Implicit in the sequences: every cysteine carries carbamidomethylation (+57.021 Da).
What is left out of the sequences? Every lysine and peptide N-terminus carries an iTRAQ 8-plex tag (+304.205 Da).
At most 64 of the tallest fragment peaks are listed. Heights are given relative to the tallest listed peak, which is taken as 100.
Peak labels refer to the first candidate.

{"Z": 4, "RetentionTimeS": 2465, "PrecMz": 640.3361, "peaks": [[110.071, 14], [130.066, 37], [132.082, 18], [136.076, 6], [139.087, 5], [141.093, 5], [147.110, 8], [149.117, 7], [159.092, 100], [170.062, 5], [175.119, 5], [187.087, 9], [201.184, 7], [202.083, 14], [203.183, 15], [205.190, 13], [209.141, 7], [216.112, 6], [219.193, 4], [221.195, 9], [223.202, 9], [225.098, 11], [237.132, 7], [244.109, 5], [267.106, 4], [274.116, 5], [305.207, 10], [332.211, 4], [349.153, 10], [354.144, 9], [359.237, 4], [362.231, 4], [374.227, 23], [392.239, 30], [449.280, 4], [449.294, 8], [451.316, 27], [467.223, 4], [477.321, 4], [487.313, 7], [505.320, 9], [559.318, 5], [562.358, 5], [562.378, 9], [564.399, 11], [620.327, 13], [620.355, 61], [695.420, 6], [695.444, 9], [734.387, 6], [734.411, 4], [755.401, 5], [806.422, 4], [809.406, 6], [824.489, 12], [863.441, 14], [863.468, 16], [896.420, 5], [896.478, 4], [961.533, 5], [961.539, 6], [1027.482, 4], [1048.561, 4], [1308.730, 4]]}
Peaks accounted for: y1 451.316, y2 564.399, y3 695.444, y4 824.489, y5 961.539, y6 1048.561, y8 1308.730, y10 2+ 755.401, b1 392.239, b2 505.320, b3 620.355, b4 806.422, b5 863.468, b2-H2O 487.313, int SN 202.083, int WG-CO 216.112, int SH 225.098, int WG 244.109, int HE 267.106, int WS 274.116, int LSHE 467.223, H immonium 110.071, W immonium 159.092
Sequence: SIDWGWSNFLSHEMLK
Certainty: almost certain, 99%
Modifications: only the fixed ones; Theoretical neutral mass: 2557.3249 Da; Cleavages seen: 13 of 15; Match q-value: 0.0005; Species: Felis catus

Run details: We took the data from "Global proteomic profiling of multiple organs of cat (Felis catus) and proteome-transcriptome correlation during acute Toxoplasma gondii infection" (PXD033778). In terms of species, the sample is from Felis catus. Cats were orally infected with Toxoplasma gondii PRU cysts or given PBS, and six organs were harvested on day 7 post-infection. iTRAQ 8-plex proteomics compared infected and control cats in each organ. Digest: trypsin. The measurements were made on TripleTOF 5600.